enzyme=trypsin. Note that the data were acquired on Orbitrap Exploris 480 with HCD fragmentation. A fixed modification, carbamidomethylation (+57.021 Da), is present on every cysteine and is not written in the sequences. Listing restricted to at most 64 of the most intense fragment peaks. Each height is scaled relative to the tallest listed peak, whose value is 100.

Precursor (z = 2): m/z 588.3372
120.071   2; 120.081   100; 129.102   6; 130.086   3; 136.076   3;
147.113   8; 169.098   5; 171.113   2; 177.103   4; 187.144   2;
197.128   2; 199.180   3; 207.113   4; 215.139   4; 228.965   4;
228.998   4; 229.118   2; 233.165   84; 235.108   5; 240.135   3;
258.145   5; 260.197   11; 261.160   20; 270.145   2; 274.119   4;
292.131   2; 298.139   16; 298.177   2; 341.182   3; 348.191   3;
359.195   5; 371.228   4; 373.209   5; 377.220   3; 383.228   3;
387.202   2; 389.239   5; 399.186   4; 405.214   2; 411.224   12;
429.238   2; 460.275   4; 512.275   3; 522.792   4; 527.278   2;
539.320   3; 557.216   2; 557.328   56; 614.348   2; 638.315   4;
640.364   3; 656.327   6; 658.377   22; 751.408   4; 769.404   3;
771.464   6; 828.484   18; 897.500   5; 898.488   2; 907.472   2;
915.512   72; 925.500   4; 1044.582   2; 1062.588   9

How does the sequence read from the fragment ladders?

Precursor neutral mass is 1174.660 Da (m/z 588.3372, charge state 2+).

We read the y series from the C-terminus, starting from water plus a proton (19.018):
y1 147.113: +128.095 = K
y2 260.197: +113.084 = L/I
y3 389.239: +129.042 = E
y4 460.275: +71.036 = A
y5 557.328: +97.053 = P
y6 658.377: +101.049 = T
y7 771.464: +113.087 = L/I
y8 828.484: +57.020 = G
y9 915.512: +87.028 = S
y10 1062.588: +147.076 = F
Interval from the last y ion to the full peptide (MH+): 113.08 = L/I

Reading from the N-terminal end, the b series starts at a proton (1.007):
b2 261.160: +260.153 = a gap, perhaps F + L/I
b3 348.191: +87.031 = S
b4 405.214: +57.023 = G

For the matched peptide, LFSGLTPAELK, the calculated mass is 1174.660 Da. Caveat: nothing in these steps tells L from I.

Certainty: 99%
Ion assignments: immonium F 120.08 | y1-H2O 129.10 | y1-NH3 130.09 | y1 147.11 | internal PA 169.10 | internal GL 171.11 | internal LT-CO 187.14 | internal LT-H2O 197.13 | internal FS-CO 207.11 | internal LT 215.14 | a2 233.17 | internal FS 235.11 | internal SGL-H2O 240.14 | internal SGL 258.15 | y2 260.20 | b2 261.16 | internal TPA 270.15 | internal FSG-H2O 274.12 | internal FSG 292.13 | internal PAE 298.14 | b3 348.19 | internal SGLT 359.20 | y3-H2O 371.23 | a4 377.22 | internal LTPA 383.23 | b4-H2O 387.20 | y3 389.24 | internal TPAE 399.19 | b4 405.21 | internal PAEL 411.22 | y4 460.28 | y10-H2O^2+ 522.79 | y5-H2O 539.32 | y5 557.33 | y6-H2O 640.36 | y6 658.38 | y7 771.46 | y8 828.48 | y9-H2O 897.50 | y9-NH3 898.49 | y9 915.51 | y10-H2O 1044.58 | y10 1062.59